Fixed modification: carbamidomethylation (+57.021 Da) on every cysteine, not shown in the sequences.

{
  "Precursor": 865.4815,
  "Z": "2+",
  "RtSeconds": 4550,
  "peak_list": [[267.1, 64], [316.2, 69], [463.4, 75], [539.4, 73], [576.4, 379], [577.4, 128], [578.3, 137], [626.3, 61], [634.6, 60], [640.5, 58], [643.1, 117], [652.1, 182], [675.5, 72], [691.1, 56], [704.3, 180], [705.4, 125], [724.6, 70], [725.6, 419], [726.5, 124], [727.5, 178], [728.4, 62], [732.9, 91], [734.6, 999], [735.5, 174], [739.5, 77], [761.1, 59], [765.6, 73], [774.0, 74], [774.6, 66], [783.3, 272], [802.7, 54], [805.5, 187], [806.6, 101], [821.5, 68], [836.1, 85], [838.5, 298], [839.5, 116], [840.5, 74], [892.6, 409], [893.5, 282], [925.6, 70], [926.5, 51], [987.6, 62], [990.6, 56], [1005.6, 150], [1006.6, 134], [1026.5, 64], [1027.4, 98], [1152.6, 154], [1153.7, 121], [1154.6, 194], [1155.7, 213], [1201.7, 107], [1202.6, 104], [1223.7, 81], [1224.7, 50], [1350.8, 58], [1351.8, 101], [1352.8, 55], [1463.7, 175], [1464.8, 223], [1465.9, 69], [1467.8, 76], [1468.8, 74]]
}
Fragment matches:
267.1 → y2 +TF
576.4 → y5 +PVL
704.3 → y6 +K
805.5 → y7 +T
892.6 → y8 +S
1005.6 → y9 +L
1152.6 → y10 +F
1223.7 → y11 +A
1467.8 → y13 +PF
734.6 → y13^2+
578.3 → b5
838.5 → b7 +FL
925.6 → b8 +S
1026.5 → b9 +T
1154.6 → b10 +K
626.3 → b11^2+ +P
1350.8 → b12 +V
1463.7 → b13 +L
987.6 → y9-18
725.6 → y13-18^2+ or b6
577.4 → y5 iso1
806.6 → y7 iso1
839.5 → b7 iso1
893.5 → y8 iso1
926.5 → b8 iso1
1153.7 → y10 iso1
1224.7 → y11 iso1
1468.8 → y13 iso1
Best hit: YVPFAFLSTKPVLTF - 0.99
Monoisotopic mass: 1728.9491 Da | Mass error: -0.4 ppm | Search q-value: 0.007 | Termini: one end was not made by the enzyme

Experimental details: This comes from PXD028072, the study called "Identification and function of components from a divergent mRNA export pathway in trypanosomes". The sample is from Trypanosoma cruzi Dm28c. Sample conditions: strain: Dm28c; treatment: pull-down bait TcSub2. The protease here was trypsin. MS/MS acquired on LTQ Orbitrap XL ETD. Fragments were measured at unit resolution, so match them within 0.5 m/z.